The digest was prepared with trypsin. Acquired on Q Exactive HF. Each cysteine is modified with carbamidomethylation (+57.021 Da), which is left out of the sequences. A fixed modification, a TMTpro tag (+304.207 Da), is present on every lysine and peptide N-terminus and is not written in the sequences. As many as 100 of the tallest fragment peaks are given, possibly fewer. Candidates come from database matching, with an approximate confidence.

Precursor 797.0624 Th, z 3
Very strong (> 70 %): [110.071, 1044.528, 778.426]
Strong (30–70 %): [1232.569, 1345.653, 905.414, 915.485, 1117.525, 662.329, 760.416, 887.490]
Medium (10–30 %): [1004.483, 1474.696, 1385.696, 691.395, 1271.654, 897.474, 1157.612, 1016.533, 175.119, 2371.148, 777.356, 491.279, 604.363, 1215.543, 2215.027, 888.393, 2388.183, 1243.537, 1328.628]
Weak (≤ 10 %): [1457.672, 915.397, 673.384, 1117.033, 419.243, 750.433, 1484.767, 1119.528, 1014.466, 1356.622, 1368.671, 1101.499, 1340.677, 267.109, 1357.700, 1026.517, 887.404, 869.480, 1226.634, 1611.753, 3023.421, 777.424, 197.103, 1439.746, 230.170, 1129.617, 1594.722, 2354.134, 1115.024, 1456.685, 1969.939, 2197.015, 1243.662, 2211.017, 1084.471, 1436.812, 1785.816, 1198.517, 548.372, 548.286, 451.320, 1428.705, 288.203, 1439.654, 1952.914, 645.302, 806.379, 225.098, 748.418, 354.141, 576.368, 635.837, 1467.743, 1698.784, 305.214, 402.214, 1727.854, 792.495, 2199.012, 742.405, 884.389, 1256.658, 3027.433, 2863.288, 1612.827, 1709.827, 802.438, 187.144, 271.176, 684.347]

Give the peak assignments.
ion	m/z
y1+ +R	175.119
y2+ +L	288.203
y3+ +M	419.243
y4+ +E	548.286
y5+ +N	662.329
y6+ +D	777.356
y7+ +Q	905.414
y8+ +V	1004.483
y10+ +NN	1232.569
y11+ +L	1345.653
y12+ +E	1474.696
y13+ +H	1611.753
y13++	806.379
y14+ +S	1698.784
y15+ +S	1785.816
b2+ +GE	491.279
b3+ +I	604.363
b4+ +S	691.395
b5+ +S	778.426
b6+ +H	915.485
b7+ +E	1044.528
b8+ +L	1157.612
b9+ +N	1271.654
b10+ +N	1385.696
b11+ +V	1484.767
b12+ +Q	1612.827
b13+ +D	1727.854
y2-NH3+	271.176
y3-NH3+	402.214
y5-NH3+	645.302
y7-H2O+	887.404
y7-NH3+	888.393
y9-NH3+	1101.499
y10-NH3+	1215.543
y11-NH3+	1328.628
y12-H2O+	1456.685
y12-NH3+	1457.672
y13-NH3+	1594.722
b4-H2O+	673.384
b5-H2O+	760.416
b6-H2O+	897.474
b7-H2O+	1026.517
b10-NH3+	1368.671
b10-H2O++	684.347
b11-NH3+	1467.743
b13-H2O+	1709.827
b15-H2O+	1952.914
a3+	576.368
a5+	750.433
a6+	887.490
a7+	1016.533
a8+	1129.617
a9+	1243.662
a10+	1357.700
SH-CO internal	197.103
SH internal	225.098
HE internal	267.109
SHE internal	354.141
H immonium	110.071
whole tag	305.214

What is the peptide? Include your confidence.
GEISSHELNNVQDNEMLR
Conf.: very high, 99%

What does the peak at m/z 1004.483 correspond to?
What appears at m/z 1004.483 is y8+, namely the last 8 residues (VQDNEMLR), charge 1+.

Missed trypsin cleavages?
There are none.

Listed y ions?
y1, y2, y3, y4, y5, y6, y7, y8, y10, y11, y12, y13, y14 and y15.

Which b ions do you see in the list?
b2, b3, b4, b5, b6, b7, b8, b9, b10, b11, b12 and b13.